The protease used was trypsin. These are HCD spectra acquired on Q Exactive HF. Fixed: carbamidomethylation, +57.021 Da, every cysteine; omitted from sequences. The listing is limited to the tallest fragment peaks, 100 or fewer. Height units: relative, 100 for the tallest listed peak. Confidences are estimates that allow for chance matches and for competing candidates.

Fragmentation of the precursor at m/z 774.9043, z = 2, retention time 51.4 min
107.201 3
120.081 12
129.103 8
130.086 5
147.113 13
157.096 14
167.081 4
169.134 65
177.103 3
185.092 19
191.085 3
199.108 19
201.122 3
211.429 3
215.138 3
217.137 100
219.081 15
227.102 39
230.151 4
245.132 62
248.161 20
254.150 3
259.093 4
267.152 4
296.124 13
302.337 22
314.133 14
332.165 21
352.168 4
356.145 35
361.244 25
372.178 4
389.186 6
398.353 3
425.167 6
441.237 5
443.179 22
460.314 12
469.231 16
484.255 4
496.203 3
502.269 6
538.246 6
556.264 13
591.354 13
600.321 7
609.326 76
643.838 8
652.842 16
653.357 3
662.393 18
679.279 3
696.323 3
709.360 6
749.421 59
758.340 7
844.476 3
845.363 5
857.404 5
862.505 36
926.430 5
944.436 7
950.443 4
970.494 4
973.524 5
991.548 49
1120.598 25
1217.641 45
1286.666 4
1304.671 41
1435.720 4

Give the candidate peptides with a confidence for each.
IMSPEEISAMVLTK 0.99

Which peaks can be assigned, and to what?
147.113 [y_1+]; 248.161 [y_2+]; 361.244 [y_3+]; 460.314 [y_4+]; 591.354 [y_5+]; 662.393 [y_6+]; 749.421 [y_7+]; 862.505 [y_8+]; 991.548 [y_9+]; 1120.598 [y_10+]; 1217.641 [y_11+]; 609.326 [y_11++]; 1304.671 [y_12+]; 652.842 [y_12++]; 1435.720 [y_13+]; 245.132 [b_2+]; 332.165 [b_3+]; 129.103 [y_1-H2O+]; 130.086 [y_1-NH3+]; 230.151 [y_2-H2O+]; 600.321 [y_11-H2O++]; 1286.666 [y_12-H2O+]; 643.838 [y_12-H2O++]; 709.360 [y_13-H2O++]; 217.137 [a_2+]; 157.096 [internal-SP-CO]; 167.081 [internal-SP-H2O]; 185.092 [internal-SP]; 191.085 [internal-MS-CO]; 199.108 [internal-PE-CO]; 201.122 [internal-IS]; 215.138 [internal-LT]; 219.081 [internal-MS]; 227.102 [internal-PE]; 259.093 [internal-EE]; 296.124 [internal-SPE-H2O]; 314.133 [internal-SPE]; 356.145 [internal-PEE]; 372.178 [internal-EEI]; 389.186 [internal-SAMV]; 443.179 [internal-SPEE]; 469.231 [internal-PEEI]; 556.264 [internal-PEEIS]

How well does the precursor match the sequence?
The calculated m/z comes out at 774.9042, for an error of +0.1 ppm.

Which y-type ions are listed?
y1, y2, y3, y4, y5, y6, y7, y8, y9, y10, y11, y12 and y13.